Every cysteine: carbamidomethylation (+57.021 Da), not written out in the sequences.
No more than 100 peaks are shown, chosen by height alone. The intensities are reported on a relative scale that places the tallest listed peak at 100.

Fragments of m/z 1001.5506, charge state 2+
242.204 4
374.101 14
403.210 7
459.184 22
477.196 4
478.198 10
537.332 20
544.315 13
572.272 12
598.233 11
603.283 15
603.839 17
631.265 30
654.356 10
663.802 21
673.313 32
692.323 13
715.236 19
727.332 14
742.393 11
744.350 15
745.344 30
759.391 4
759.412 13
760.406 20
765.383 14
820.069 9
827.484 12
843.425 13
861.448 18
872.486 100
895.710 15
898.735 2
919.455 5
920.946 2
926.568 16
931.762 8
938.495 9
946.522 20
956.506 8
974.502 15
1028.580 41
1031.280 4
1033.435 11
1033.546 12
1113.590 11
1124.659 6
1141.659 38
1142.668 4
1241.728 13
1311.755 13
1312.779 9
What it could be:
* LTM[Oxidation]DLTAVLGVLQSQQLR [strong, 90%]
Modifications: oxidation on M3 | Calculated monoisotopic mass: 2001.0929 Da | Error: -3.1 ppm | Matched intensity: 49% | Backbone bonds with an ion: 7 of 17 | Protein match: MYB binding protein 1a (MYBBP1A, E1BKX3) | Taxon: Bos taurus | Neutral mass: 2001.087 Da
Matched peaks: 544.315 = y4 | 759.412 = y6 | 872.486 = y7 | 1028.580 = y9 | 1141.659 = y10 | 1311.755 = y12 | 477.196 = b4 | 861.448 = b8 | 974.502 = b9 | 742.393 = y6-NH3 | 459.184 = b4-H2O | 572.272 = b5-H2O | 673.313 = b6-H2O | 744.350 = b7-H2O | 843.425 = b8-H2O | 956.506 = b9-H2O | 946.522 = a9 | 1142.668 = y10 13C

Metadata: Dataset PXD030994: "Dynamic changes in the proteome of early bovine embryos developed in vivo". The sample was prepared from Bos taurus. Experimental condition: strain: Holstein (donor dams); material: pooled embryos; setting: developed in vivo; time: blastocyst. The proteins were cleaved with trypsin. The mass spectrometer was timsTOF Pro.